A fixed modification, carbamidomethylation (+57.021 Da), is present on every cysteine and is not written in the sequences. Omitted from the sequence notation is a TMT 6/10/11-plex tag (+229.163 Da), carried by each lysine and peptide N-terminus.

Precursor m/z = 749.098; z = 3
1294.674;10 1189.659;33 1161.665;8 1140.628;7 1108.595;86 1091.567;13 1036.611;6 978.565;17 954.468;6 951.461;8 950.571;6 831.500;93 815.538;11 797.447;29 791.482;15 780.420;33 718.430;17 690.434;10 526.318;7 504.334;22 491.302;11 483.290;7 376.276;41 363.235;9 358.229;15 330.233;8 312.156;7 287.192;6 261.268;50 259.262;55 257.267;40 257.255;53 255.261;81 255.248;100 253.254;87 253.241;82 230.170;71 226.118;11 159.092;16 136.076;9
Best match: KEDFPNPQINIDK
Chance of being right: 99%
PTMs: only the fixed ones
Elemental formula: C93[13C]12H168N21[15N]3O29
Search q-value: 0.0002
Measured neutral mass: 2244.272 Da
Ion assignments: 230.170 tag ion, 376.276 y1, 491.302 y2, 718.430 y4, 831.500 b3, 950.571 a4, 978.565 b4, 1161.665 a6, 1189.659 b6
Probable co-eluting peptide: GAPARDPVDWYTSVQK, 3+, precursor 750.08. Ions: 358.229 b2, 504.334 y2, 526.318 b4, 690.434 y4, 791.482 y5, 797.447 b6, 1108.595 b9, 1140.628 y7, 1294.674 b10

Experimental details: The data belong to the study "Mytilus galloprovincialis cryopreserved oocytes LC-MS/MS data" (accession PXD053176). Source organism: Mytilus galloprovincialis. Sample details: material: oocytes; multiplexed conditions: seawater control, DMSO 1.5 M, ethylene glycol 1.5 M, each cryoprotectant with flash freezing or monitored slow freezing; fraction: 5. Cleaved with trypsin. The instrument was LTQ Orbitrap Elite.